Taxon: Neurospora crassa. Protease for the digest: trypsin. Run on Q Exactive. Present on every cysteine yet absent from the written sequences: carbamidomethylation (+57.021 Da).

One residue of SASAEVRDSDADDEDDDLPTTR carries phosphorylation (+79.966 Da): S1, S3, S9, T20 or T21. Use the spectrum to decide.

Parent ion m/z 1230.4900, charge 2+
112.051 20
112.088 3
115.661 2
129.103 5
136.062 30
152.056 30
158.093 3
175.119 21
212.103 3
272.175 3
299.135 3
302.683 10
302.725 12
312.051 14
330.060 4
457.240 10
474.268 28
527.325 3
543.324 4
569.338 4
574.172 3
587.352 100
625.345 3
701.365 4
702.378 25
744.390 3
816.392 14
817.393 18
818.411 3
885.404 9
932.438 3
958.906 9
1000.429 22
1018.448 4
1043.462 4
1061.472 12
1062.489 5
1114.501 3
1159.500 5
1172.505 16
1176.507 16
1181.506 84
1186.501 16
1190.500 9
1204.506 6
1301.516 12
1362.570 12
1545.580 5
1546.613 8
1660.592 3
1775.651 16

The modification is on S9: SASAEVRDS[Phospho]DADDEDDDLPTTR. It is S9, and not S3, that fits b7 at 701.365 and b8 at 816.392. S9, not S1, is consistent with b7 at 701.365 and b8 at 816.392. There is a fit between y4 at 474.268, y5 at 587.352 and y6 at 702.378 and S9, and none between y4 at 474.268, y5 at 587.352 and y6 at 702.378 and T20.

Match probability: 0.99
Ion assignments: Imm-R-NH3 at 112.088; y1-NH3 at 158.093; y1 at 175.119; b4-H2O at 299.135; y4-NH3 at 457.240; y4 at 474.268; y5-H2O at 569.338; y5 at 587.352; b7 at 701.365; y6 at 702.378; b8 at 816.392; y7 at 817.393; b9-H3PO4 at 885.404; y8 at 932.438; y17-H3PO4++ at 958.906; b10-H3PO4 at 1000.429; y9-H2O at 1043.462; y9 at 1061.472; y10 at 1176.507; parent-H3PO4++ at 1181.506; b12-H3PO4 at 1186.501; b13-H3PO4 at 1301.516; y12 at 1362.570; b15-H3PO4 at 1545.580; y14-H3PO4 at 1546.613; b17-H3PO4 at 1775.651